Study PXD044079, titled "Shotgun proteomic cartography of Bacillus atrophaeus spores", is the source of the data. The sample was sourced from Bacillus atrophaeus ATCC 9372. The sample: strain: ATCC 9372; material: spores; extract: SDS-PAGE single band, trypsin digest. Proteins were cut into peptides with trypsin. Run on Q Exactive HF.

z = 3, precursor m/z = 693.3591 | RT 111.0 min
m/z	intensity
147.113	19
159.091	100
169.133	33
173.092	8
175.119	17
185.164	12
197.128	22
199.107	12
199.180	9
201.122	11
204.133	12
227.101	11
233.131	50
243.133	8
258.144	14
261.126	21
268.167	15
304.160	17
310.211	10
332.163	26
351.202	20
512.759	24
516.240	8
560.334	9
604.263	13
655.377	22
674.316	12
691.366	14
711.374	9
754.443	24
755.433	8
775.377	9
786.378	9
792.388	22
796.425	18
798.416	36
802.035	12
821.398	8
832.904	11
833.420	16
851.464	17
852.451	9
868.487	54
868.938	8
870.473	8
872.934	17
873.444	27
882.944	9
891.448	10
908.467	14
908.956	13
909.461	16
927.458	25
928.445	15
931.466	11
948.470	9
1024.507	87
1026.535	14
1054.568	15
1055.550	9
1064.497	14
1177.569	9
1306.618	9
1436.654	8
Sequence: KLNGELVNWPESFNVFGK
Posterior probability: 0.99
Mods: none
Theoretical neutral mass: 2077.0633 Da
Mass error: -3.8 ppm
Backbone bonds with an ion: 11 of 17
From protein: 2-oxoglutarate dehydrogenase E1 component (sucA, A0ABM5LXN8)
Species: Bacillus atrophaeus
Neutral mass: 2077.055 Da
What each peak is:
mz,ion
147.113,y1
159.091,imm W
199.107,internal-PE-CO
204.133,y2
227.101,internal-PE
243.133,internal-EL
351.202,y3
512.759,y9(2+)
655.377,b6
674.316,internal-PESFNV
711.374,y6
754.443,b7
798.416,y7
833.420,y14(2+)
851.464,b8-NH3
868.487,b8
927.458,y8
1024.507,y9
1054.568,b9
1306.618,y11-H2O